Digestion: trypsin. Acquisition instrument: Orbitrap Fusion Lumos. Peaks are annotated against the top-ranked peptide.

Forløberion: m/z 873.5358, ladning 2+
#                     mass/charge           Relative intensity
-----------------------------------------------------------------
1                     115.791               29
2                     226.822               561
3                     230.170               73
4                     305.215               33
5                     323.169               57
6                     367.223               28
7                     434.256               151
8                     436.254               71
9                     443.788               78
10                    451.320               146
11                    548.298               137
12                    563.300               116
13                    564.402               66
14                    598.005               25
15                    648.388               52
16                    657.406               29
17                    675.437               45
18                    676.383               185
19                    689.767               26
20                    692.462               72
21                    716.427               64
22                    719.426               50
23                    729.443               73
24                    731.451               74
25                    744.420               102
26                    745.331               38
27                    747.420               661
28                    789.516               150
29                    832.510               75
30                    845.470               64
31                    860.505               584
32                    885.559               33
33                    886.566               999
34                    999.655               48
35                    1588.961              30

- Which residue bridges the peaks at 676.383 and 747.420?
  The residue mass of alanine (A) is 71.037, which matches the gap of 71.037.

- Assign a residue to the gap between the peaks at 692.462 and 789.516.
  Observed 97.054, residue mass 97.053, matched to proline (P).

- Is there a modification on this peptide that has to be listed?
  Yes, it is modified: a TMTpro tag on the N-terminus and a TMTpro tag on K10.

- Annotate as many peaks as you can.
  cleaved tag 305.215
int. PPQ 323.169
b1 434.256
int. IPPQ 436.254
y5 2+ 443.788
y1 451.320
b2 563.300
y2 564.402
a3 648.388
y3-NH3 675.437
b3 676.383
y3 692.462
a4 719.426
b4 747.420
y4 789.516
a5 832.510
b5 860.505
y5 886.566
y6 999.655

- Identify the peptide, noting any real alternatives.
  - [TMTpro]-EELAIPPQIK[TMTpro] (confidence 0.99)

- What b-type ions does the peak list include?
  b1, b2, b3, b4 and b5.

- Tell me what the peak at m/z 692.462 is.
  Peak at m/z 692.462, assigned y3: the last 3 residues (QIK), charge 1+.